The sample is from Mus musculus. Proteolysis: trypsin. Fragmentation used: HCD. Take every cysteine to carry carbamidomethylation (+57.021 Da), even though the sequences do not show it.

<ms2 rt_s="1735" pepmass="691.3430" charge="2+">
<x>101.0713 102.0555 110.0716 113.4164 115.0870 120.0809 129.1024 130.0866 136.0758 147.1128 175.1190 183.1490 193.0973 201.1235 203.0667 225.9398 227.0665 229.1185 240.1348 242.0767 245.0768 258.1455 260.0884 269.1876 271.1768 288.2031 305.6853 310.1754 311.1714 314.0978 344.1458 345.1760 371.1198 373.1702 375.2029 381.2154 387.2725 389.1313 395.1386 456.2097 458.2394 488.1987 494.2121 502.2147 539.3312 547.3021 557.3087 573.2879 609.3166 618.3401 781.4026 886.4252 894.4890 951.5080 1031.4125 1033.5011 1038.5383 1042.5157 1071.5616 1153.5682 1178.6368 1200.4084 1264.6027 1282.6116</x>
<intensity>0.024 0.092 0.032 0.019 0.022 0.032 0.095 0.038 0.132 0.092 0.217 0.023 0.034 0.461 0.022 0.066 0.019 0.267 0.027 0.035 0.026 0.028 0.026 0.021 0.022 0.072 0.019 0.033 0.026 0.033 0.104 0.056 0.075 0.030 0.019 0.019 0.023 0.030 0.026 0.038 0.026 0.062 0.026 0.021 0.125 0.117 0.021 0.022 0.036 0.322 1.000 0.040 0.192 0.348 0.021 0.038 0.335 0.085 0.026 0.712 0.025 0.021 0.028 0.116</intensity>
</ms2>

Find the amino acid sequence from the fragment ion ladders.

Converting the precursor at m/z 691.3430 (2+) to neutral mass gives 1380.671 Da.

y series read C-terminus first; origin at water plus a proton (19.018):
y1 175.1190: +156.1012 = R
y2 288.2031: +113.0841 = L/I
y3 387.2725: +99.0694 = V
y4 547.3021: +160.0296 = C(+57.02)
y5 618.3401: +71.0380 = A
y6 781.4026: +163.0625 = Y
y7 894.4890: +113.0864 = L/I
y8 951.5080: +57.0190 = G
y9 1038.5383: +87.0303 = S
y10 1153.5682: +115.0299 = D
y11 1282.6116: +129.0434 = E
End of the y ladder to MH+: 99.07 = V

With a proton (1.007) as the starting point, the b ladder from the N-terminus reads:
b2 229.1185: +228.1112 = tentatively D + L/I, or E + V, or M + P, order unknown
b3 344.1458: +115.0273 = D
b5 488.1987: +144.0529 = tentatively G + S, order unknown

VEDSGIYACVIR matches; calculated mass 1380.671 Da. Telling L from I takes more than these masses.

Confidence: 0.99
Peaks accounted for:
102.0555,E immonium
136.0758,Y immonium
175.1190,y1+
201.1235,a2+
203.0667,int DS
227.0665,int ED-H2O
229.1185,b2+
240.1348,int SGI-H2O
242.0767,int DSG-H2O
245.0768,int ED
258.1455,int SGI
260.0884,int DSG
271.1768,y2-NH3+
288.2031,y2+
344.1458,b3+
373.1702,int DSGI
387.2725,y3+
389.1313,int EDSG
395.1386,int YAC
488.1987,b5+
547.3021,y4+
618.3401,y5+
781.4026,y6+
894.4890,y7+
951.5080,y8+
1038.5383,y9+
1153.5682,y10+
1264.6027,y11-H2O+
1282.6116,y11+